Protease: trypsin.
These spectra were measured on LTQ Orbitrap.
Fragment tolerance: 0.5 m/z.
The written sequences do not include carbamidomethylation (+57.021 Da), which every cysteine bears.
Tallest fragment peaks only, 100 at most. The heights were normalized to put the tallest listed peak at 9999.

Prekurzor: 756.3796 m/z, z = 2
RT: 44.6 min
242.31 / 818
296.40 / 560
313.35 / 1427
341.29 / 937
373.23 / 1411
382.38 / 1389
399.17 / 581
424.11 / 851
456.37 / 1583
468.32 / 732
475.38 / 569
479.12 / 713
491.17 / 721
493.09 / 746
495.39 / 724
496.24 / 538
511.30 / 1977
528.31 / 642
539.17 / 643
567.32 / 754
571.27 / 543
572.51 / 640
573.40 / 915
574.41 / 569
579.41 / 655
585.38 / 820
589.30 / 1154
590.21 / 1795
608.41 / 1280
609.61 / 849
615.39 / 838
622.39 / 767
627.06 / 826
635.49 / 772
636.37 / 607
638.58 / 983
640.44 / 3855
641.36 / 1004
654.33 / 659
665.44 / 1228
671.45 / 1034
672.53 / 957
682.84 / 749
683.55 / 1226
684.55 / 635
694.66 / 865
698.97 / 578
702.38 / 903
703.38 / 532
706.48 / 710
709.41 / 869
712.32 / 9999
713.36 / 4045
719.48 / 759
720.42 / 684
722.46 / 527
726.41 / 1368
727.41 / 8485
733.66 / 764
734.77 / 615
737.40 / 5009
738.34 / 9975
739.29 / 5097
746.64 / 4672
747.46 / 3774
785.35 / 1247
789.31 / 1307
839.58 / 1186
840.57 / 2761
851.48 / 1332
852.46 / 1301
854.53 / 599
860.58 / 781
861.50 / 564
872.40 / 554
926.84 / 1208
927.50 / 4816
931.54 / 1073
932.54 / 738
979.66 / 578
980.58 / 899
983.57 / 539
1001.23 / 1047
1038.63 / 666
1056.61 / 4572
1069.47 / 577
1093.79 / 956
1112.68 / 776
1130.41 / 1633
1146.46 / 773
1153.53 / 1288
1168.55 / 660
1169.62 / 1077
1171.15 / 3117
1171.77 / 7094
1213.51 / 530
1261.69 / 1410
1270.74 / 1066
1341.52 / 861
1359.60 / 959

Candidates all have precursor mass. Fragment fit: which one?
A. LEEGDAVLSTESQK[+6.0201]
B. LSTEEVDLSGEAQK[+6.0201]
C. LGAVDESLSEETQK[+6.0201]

C.

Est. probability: 99%
Fragment ions: 727.41 [y6], 1171.77 [y10], 927.50 [y8], 1056.61 [y9], 640.44 [y5], 840.57 [y7], 511.30 [y4], 1130.41 [b11], 456.37 [b5], 313.35 [a4], 382.38 [y3], 1153.53 [y10-18], 785.35 [b8], 1270.74 [y11], 671.45 [y12^2], 641.36 [y5 M+1], 1359.60 [b13], 341.29 [b4], 709.41 [y6-18], 1341.52 [y12 or b13-18], 585.38 [b6], 242.31 [b3], 1112.68 [b11-18], 622.39 [y5-18], 567.32 [b6-18], 1038.63 [y9-18], 654.33 [b7-18], 854.53 [b9-18], 872.40 [b9], 983.57 [b10-18], 1213.51 [b12-18]